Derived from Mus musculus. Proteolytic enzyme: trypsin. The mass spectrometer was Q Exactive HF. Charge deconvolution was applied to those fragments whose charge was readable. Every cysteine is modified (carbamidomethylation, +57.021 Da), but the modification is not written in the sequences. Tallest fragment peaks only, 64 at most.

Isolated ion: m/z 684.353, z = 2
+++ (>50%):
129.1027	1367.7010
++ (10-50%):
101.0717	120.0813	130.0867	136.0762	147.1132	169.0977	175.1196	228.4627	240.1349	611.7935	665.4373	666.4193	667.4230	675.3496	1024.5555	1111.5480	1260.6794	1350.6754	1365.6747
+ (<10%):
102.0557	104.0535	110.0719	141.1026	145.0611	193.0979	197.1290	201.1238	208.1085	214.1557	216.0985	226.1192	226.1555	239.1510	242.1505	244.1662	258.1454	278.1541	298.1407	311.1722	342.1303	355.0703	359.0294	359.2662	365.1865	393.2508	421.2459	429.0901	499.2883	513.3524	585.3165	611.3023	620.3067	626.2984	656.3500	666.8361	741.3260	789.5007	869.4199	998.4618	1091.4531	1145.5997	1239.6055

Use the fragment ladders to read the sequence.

The uncharged mass of the precursor at m/z 684.353 (2+) is 1366.691 Da.

The y series is read from the C-terminus and starts from water plus a proton (19.018):
y1 147.1132: +128.0954 = K
y2 278.1541: +131.0409 = M
y3 365.1865: +87.0324 = S
y5 626.2984: +261.1119 = perhaps F + N (order unknown)
y6 741.3260: +115.0276 = D
y7 869.4199: +128.0939 = K
y8 998.4618: +129.0419 = E
y9 1111.5480: +113.0862 = L/I
y10 1239.6055: +128.0575 = Q
Difference between MH+ and the last y ion: 128.09 = K

What the steps support is KQLEKD<gap 261.1119>SMK; they leave the rest open. Leu and Ile weigh the same, so both are written L.

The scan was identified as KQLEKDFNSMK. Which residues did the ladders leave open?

- FN: calculated 261.111, observed 261.1119
The whole peptide comes to 1366.691 Da, against 1366.691 measured.

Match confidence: 99%
Marked peaks: 101.0717 (imm(Q)) | 102.0557 (imm(E)) | 104.0535 (imm(M)) | 120.0813 (imm(F)) | 129.1027 (y1-H2O) | 130.0867 (y1-NH3) | 147.1132 (y1) | 239.1510 (b2-H2O) | 240.1349 (b2-NH3) | 278.1541 (y2) | 365.1865 (y3) | 499.2883 (b4) | 611.3023 (b10(2+)) | 611.7935 (y10-NH3(2+)) | 620.3067 (y10(2+)) | 626.2984 (y5) | 675.3496 (prec-H2O(2+)) | 741.3260 (y6) | 869.4199 (y7) | 998.4618 (y8) | 1111.5480 (y9) | 1239.6055 (y10) | 1367.7010 (prec)